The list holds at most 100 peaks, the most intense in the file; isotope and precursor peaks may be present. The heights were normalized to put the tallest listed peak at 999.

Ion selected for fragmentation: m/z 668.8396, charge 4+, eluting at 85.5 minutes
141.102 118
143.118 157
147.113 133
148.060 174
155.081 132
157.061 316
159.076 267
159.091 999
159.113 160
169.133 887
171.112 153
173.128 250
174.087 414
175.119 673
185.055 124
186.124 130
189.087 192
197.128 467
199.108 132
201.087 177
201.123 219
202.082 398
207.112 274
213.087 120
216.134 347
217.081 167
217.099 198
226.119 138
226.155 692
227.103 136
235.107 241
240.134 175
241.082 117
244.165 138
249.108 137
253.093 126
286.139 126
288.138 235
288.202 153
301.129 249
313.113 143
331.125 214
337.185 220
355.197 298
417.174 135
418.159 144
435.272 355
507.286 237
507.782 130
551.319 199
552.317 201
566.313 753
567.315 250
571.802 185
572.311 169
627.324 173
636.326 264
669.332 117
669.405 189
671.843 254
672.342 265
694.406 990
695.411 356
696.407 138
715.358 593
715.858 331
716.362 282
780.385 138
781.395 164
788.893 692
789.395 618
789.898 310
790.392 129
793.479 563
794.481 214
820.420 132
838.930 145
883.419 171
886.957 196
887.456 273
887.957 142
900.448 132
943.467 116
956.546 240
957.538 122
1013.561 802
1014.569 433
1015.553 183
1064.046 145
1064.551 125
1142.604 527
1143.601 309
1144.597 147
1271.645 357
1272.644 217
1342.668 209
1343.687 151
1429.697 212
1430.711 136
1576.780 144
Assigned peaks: 159.076 = int SA | 169.133 = int PV-CO | 174.087 = a2 | 175.119 = y1 | 185.055 = b2-NH3 | 189.087 = int SE-CO | 197.128 = int PV | 199.108 = int EP-CO | 201.087 = int AE | 202.082 = b2 | 207.112 = int FS-CO | 216.134 = int SK | 217.081 = int SE | 217.099 = int FS-H2O | 226.155 = int KP | 227.103 = int EP | 235.107 = int FS | 288.202 = y2 | 313.113 = b3-H2O | 331.125 = b3 | 337.185 = int PKE-H2O | 355.197 = int PKE | 418.159 = b4 | 435.272 = y3 | 507.286 = y8(2+) | 551.319 = int PKEPV | 566.313 = y4 | 567.315 = y4 M+1 | 571.802 = y9(2+) | 627.324 = y10-H2O(2+) | 636.326 = y10(2+) | 671.843 = y11(2+) | 672.342 = y11(2+) M+1 | 694.406 = y5 | 695.411 = y5 M+1 | 715.358 = y12(2+) | 715.858 = y12(2+) M+1 | 716.362 = y12(2+) M+2 | 780.385 = y13-NH3(2+) | 788.893 = y13(2+) | 789.395 = y13(2+) M+1 | 789.898 = y13(2+) M+2 | 793.479 = y6 | 794.481 = y6 M+1 | 883.419 = b8-NH3 | 886.957 = y15(2+) | 887.456 = y15(2+) M+1 | 887.957 = y15(2+) M+2 | 900.448 = b8 | 956.546 = y7 | 1013.561 = y8 | 1014.569 = y8 M+1 | 1064.046 = y18(2+) | 1064.551 = y18(2+) M+1 | 1142.604 = y9 | 1143.601 = y9 M+1 | 1144.597 = y9 M+2 | 1271.645 = y10 | 1272.644 = y10 M+1 | 1342.668 = y11 | 1429.697 = y12 | 1430.711 = y12 M+1 | 1576.780 = y13
Match: NSESKPKEPVFSAEEGYVKMFLR (0.99)
Modified residues: none
Formula: C120H186N30O37S
Cleavages seen: 18 of 22
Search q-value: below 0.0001
Source protein: EMAP like 1 (EML1, A0A3Q2I5D1)
Precursor neutral mass: 2671.329 Da

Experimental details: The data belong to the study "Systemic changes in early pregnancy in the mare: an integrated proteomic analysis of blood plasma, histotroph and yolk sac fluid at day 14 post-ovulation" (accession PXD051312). Organism(s): Equus caballus. The peptides result from digestion with trypsin. The fragments were produced by HCD.